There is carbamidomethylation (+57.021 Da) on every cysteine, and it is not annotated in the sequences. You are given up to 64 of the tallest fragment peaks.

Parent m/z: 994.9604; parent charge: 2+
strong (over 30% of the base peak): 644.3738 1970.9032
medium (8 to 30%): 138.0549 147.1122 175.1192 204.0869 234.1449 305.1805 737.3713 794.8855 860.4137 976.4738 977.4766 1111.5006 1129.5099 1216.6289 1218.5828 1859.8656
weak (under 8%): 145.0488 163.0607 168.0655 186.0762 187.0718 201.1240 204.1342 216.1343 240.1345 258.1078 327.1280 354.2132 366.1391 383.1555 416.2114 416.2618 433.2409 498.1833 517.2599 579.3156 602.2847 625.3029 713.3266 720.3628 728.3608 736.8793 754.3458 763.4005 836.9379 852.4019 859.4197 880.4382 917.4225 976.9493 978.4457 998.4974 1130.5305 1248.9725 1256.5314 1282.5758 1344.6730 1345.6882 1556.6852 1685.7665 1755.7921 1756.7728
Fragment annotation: y2 234.1449 | b10 1129.5099 | y14(2+) 794.8855 | y8 860.4137 | y13(2+) 737.3713 | y17 1859.8656 | y1 147.1122 | b10-H2O 1111.5006 | y3 305.1805 | y11 1216.6289 | y12 1345.6882 | b16 1755.7921 | y4 433.2409 | b2 187.0718 | b14 1556.6852 | y13-H2O(2+) 728.3608 | y15(2+) 852.4019 | b4-H2O 383.1555 | y4-NH3 416.2114 | y2-H2O 216.1343 | y9-H2O 998.4974 | b5-H2O 498.1833 | y15-H2O 1685.7665
Peptide call: EGVDDQESLRPSNQ[Deamidated]QASK (confidence 0.75); else EGVDDQESLRPSN[Deamidated]QQASK (confidence 0.20)
These differ only in where the modification sits.
Taxon: Mus musculus
Observed mass: 1987.906 Da

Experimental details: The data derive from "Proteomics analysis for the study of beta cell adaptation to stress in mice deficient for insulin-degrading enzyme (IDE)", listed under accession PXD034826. Species sampled: Mus musculus. The study asks how deficiency of insulin-degrading enzyme (IDE) affects protein homeostasis and the unfolded protein response in pancreatic beta cells. Islets from three IDE knockout and three wild-type non-obese diabetic (NOD) mice were compared by label-free proteomics, each sample injected three times. Recorded for this sample: strain: NOD; material: pancreatic islets. Proteolysis was carried out with trypsin. Measurements were performed with timsTOF as the instrument. Processing: isotope clusters collapsed and converted to charge 1; other peaks left as measured.